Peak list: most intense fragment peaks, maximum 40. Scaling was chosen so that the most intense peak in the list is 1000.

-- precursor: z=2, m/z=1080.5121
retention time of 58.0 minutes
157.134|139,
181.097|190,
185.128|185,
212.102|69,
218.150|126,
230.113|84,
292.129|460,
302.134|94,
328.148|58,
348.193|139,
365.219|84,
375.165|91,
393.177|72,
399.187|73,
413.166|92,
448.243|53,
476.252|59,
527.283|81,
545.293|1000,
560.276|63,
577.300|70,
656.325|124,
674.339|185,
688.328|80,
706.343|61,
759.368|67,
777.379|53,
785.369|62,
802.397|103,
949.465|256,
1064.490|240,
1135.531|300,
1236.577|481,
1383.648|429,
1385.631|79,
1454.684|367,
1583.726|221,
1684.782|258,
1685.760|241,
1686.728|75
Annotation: [(545.29, "y5"), (1236.58, "y11"), (292.13, "internal-YQ"), (1383.65, "y12"), (1454.68, "y13"), (1135.53, "y10"), (1684.78, "y15"), (949.47, "y8"), (1064.49, "y9"), (1583.73, "y14"), (674.34, "y6"), (185.13, "b2"), (157.13, "a2"), (348.19, "b3"), (218.15, "y2"), (656.33, "y6-H2O"), (802.40, "y7"), (302.13, "internal-TEA"), (375.17, "internal-YQT-H2O"), (230.11, "internal-QT"), (527.28, "y5-H2O"), (688.33, "b6-H2O"), (399.19, "internal-PTEA"), (393.18, "internal-YQT"), (577.30, "b5"), (212.10, "internal-QT-H2O"), (759.37, "b7-H2O"), (560.28, "b5-NH3"), (785.37, "y7-NH3"), (706.34, "b6"), (476.25, "b4"), (328.15, "internal-Q(deam)PT"), (777.38, "b7"), (448.24, "y4")]
Leading candidate: ALYQTEAFTADFQQ(deam)PTEAK, 0.98
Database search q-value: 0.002

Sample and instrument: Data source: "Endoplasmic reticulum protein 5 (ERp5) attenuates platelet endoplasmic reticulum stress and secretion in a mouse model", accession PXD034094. organism=Mus musculus. Recorded for this sample: genotype: wild type; material: platelet releasate; treatment: thrombin 0.5 U/ml; time: 5 min; sex: male. Proteins were proteolysed with trypsin. Instrument = Q Exactive HF; fragmentation = HCD.